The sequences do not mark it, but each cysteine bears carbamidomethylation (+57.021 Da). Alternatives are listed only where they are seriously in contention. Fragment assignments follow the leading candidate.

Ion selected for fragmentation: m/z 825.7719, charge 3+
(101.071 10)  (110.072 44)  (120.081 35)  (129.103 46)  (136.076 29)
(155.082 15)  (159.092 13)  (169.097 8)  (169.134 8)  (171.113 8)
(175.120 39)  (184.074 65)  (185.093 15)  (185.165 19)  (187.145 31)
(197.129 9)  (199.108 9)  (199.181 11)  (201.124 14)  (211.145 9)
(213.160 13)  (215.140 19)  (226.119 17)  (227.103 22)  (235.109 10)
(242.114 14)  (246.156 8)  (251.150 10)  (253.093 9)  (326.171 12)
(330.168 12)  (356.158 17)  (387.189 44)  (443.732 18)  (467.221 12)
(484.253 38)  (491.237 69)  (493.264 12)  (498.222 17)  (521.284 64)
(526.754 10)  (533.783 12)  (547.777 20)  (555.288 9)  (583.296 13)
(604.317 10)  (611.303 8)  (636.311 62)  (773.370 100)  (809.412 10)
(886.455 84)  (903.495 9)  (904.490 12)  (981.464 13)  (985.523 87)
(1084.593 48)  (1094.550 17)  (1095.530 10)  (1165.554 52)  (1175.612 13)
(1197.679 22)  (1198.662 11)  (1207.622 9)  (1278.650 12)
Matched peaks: 773.37 y6 | 985.52 y8 | 886.46 y7 | 521.28 y4 | 636.31 y5 | 1165.55 b12 | 1084.59 y9 | 387.19 y6++ | 110.07 imm(H) | 175.12 y1 | 484.25 internal PGSNK | 120.08 imm(F) | 227.10 internal PE | 1197.68 y10 | 185.17 internal LV-CO | 443.73 y7++ | 498.22 internal PEVGD | 226.12 internal APG | 356.16 internal PGSN | 155.08 internal PG | 185.09 b2 | 242.11 internal PGS | 213.16 internal LV | 904.49 y16++ | 326.17 internal PEV | 493.26 y8++ | 101.07 imm(Q) | 251.15 internal IH | 253.09 internal HD | 199.11 internal PE-CO | 169.10 internal AP | 246.16 y2 | 611.30 internal PEVGDI
Proposed peptide: (ac)-AAPGSNKPEVGDILVVIHDFQAR [0.99]
Mods: acetylation on the N-terminus
Chemical formula: C110H175N31O34
Monoisotopic mass: 2474.2918 Da
Explained intensity: 64%
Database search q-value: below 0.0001
Protein match: Polarized growth protein Boi2 (NCU06648, Q7S7I3)
Protein positions: 2-24
Species: Neurospora crassa
Measured neutral mass: 2474.294 Da

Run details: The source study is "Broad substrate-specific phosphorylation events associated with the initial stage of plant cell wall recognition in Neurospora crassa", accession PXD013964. The sample under study is from Neurospora crassa. Conditions of this sample: strain: FGSC 2489; genotype: wild type; medium: Vogel's salts, pre-grown on 2% sucrose; treatment: cellobiose; dose: 0.5%; time: 2 minute. Protein cleavage by trypsin. Acquired on Q Exactive.